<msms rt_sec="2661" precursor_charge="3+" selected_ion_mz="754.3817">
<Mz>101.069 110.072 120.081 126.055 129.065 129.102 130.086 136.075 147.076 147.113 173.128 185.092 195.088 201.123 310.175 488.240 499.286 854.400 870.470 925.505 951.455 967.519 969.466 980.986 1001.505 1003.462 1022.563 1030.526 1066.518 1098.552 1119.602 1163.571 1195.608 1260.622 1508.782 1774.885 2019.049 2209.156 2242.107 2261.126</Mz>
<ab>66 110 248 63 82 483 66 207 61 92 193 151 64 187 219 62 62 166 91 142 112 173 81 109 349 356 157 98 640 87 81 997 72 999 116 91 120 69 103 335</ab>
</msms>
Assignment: (ac)-AASKVKQDMPPPGGYGPIDYK
Confidence in the match: 0.90
PTMs: acetylation on the N-terminus; Molecular formula: C102H157N25O31S; Theoretical neutral mass: 2260.1198 Da; Mass error: +1.5 ppm; Bonds covered: 9 of 20; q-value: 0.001; Protein match: NADH dehydrogenase [ubiquinone] 1 alpha subcomplex subunit 13 (Ndufa13, Q9ERS2); Location: 2-22; Species: Mus musculus; Precursor neutral mass: 2260.123 Da; Order not fixed by the main ion series: A1-A2, S3-V5, K6-D8, G13-D19
Annotation: 101.069 is Q immonium | 129.102 is y1-H2O | 130.086 is y1-NH3 | 136.075 is Y immonium | 147.076 is y2-NH3^2 | 147.113 is y1 | 185.092 is b2 | 310.175 is y2 | 499.286 is b5 | 870.470 is b8 | 951.455 is y9-H2O | 969.466 is y9 | 1001.505 is b9 | 1066.518 is y10 | 1098.552 is b10 | 1163.571 is y11 | 1195.608 is b11 | 1260.622 is y12 | 2261.126 is parent

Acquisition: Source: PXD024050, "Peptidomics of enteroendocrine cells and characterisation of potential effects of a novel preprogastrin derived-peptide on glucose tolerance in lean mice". Sample source (organism): Mus musculus. The spectra come from peptides that were not subjected to protease digestion. Instrument of acquisition: Q Exactive.